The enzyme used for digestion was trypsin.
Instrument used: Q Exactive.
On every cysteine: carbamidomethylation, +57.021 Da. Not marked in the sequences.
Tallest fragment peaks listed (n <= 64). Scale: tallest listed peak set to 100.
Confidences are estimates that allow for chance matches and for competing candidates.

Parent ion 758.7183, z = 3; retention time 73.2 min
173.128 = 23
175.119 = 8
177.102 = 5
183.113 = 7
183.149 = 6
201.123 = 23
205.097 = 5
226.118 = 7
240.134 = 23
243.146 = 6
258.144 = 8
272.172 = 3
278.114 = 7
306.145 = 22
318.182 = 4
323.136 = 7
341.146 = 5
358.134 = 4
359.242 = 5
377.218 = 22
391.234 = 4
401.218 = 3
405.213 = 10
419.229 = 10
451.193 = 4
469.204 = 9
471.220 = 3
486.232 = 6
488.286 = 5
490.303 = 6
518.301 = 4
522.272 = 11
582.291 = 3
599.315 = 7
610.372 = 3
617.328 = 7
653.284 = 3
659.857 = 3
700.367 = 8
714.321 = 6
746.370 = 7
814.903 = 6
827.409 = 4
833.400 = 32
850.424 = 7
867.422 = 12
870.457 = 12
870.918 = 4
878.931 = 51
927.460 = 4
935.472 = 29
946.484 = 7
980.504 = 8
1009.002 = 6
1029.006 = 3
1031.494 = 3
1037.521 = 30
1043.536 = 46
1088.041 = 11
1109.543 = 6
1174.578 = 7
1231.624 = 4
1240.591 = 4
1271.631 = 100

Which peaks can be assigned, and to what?
175.119 is y1 +R, 359.242 is y3 +AL, 488.286 is y4 +E, 617.328 is y5 +E, 746.370 is y6 +E, 833.400 is y7 +S, 946.484 is y8 +I, 1043.536 is y9 +P, 522.272 is y9^2+, 1174.578 is y10 +M, 1271.631 is y11 +P, 700.367 is y12^2+ +K, 814.903 is y14^2+ +DN, 850.424 is y15^2+ +A, 878.931 is y16^2+ +G, 935.472 is y17^2+ +L, 1009.002 is y18^2+ +F, 1037.521 is y19^2+ +G, 1088.041 is y20^2+ +T, 201.123 is b2 +VT, 258.144 is b3 +G, 405.213 is b4 +F, 518.301 is b5 +L, 1231.624 is b12, 599.315 is y5-H2O, 1029.006 is y19-NH3^2+, 183.113 is b2-H2O, 240.134 is b3-H2O, 173.128 is a2, 377.218 is a4, 490.303 is a5, 177.102 is internal GF-CO, 205.097 is internal GF, 243.146 is internal NK, 306.145 is internal TGF, 318.182 is internal GFL, 358.134 is internal GADN, 419.229 is internal TGFL

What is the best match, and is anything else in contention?
VTGFLGADNKPMPISEEEALR - almost certain, 99%

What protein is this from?
Transcription termination/antitermination protein NusG (nusG, A0A3G8M896, Methylocystis rosea), residues 85 to 105.

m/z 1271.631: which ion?
m/z: 1271.631 | Ion: y11 | Description: the last 11 residues (PMPISEEEALR), charge 1+

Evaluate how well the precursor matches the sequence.
The mass error is -1.4 ppm, as the calculated m/z is 758.7193.